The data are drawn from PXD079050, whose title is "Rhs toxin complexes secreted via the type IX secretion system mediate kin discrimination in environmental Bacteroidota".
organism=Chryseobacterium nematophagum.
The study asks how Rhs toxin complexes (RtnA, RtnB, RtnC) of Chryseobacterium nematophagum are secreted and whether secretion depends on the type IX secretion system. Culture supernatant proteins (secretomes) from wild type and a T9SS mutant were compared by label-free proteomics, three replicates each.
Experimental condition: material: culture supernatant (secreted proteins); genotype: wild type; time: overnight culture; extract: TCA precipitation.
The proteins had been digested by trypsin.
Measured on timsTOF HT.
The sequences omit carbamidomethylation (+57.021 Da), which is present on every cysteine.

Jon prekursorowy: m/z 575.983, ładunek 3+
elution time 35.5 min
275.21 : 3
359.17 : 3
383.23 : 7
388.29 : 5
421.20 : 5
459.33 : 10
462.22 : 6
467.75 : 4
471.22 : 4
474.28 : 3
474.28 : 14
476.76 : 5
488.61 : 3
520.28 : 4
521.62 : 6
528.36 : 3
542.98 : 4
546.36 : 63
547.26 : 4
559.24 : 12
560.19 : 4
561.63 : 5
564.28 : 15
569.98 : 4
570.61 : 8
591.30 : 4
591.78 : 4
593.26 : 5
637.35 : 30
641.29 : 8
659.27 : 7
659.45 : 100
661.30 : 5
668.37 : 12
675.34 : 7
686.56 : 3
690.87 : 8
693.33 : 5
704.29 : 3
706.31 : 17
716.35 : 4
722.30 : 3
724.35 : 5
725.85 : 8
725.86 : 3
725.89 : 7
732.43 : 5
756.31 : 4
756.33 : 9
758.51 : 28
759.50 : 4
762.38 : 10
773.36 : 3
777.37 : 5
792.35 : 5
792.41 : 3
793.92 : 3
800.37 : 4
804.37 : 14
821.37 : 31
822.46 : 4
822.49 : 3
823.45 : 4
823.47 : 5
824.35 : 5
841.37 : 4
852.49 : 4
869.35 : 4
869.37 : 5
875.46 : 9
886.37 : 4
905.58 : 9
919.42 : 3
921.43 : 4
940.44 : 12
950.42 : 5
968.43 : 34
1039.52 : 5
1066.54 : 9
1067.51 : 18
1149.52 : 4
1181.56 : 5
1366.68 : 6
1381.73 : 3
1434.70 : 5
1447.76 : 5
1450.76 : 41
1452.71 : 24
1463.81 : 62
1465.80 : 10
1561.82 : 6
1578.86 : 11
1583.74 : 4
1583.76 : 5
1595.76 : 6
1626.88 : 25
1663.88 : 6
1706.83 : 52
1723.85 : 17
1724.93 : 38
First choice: VYKEGDEFVISALKK
Estimated confidence: almost certain, 99%
Close rivals: n/a
PTMs: none
Monoisotopic mass: 1724.9349 Da
Share of listed intensity explained: 42%
Cleavages seen: 11 of 14
Organism: Chryseobacterium nematophagum
Assignments:
275.21 → y2
388.29 → y3
459.33 → y4
488.61 → y13 3+
520.28 → b4
528.36 → y5-H2O
546.36 → y5
569.98 → prec-H2O 3+
659.45 → y6
668.37 → y12 2+
758.51 → y7
821.37 → b7
905.58 → y8
940.44 → a8
950.42 → b8-H2O
968.43 → b8
1039.52 → a9
1067.51 → b9
1434.70 → b13-NH3
1463.81 → y13
1561.82 → b14-H2O
1626.88 → y14
Probably co-isolated: FKAEVYILSKEEGGR, 3+, precursor 575.98. Ions: y6 675.34, y7 762.38, y8 875.46, y13 1450.76, y14 1578.86